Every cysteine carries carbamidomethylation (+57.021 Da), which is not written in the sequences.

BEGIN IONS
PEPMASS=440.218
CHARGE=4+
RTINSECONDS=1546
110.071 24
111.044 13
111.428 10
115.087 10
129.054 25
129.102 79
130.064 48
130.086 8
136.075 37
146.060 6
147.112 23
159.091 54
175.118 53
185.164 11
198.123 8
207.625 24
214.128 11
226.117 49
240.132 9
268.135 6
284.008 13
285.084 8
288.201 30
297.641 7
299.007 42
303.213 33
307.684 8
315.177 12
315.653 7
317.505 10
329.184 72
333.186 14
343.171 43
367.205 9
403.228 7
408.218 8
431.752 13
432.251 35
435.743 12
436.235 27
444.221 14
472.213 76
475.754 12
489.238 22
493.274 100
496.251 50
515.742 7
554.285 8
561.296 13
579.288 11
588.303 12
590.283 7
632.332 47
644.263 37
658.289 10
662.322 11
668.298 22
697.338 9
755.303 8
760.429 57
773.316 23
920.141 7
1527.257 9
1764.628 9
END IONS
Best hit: RGEEWDPQKAEEKR
How sure: 99%
Formula: C74H116N24O26
Protein match: Sperm-associated antigen 7 (SPAG7, O75391)
Position in protein: 123-136
Organism: Homo sapiens
Observed mass: 1756.843 Da
Fragment matches: y1 175.118 | y2 303.213 | y3 432.251 | y4 561.296 | y5 632.332 | y6 760.429 | y8^2 493.274 | y8^3 329.184 | b2 214.128 | b3 343.171 | b4 472.213 | b5 658.289 | b6 773.316 | y3-H2O^2 207.625 | y7-H2O^2 435.743 | y7-NH3^2 436.235 | b6-H2O 755.303 | b10-H2O^2 590.283 | a3 315.177 | a4 444.221 | internal PQ-CO 198.123 | internal PQ 226.117 | imm. W 159.091

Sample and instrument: The sample is from Homo sapiens. The sample was digested using trypsin. Peptide fragmentation: HCD.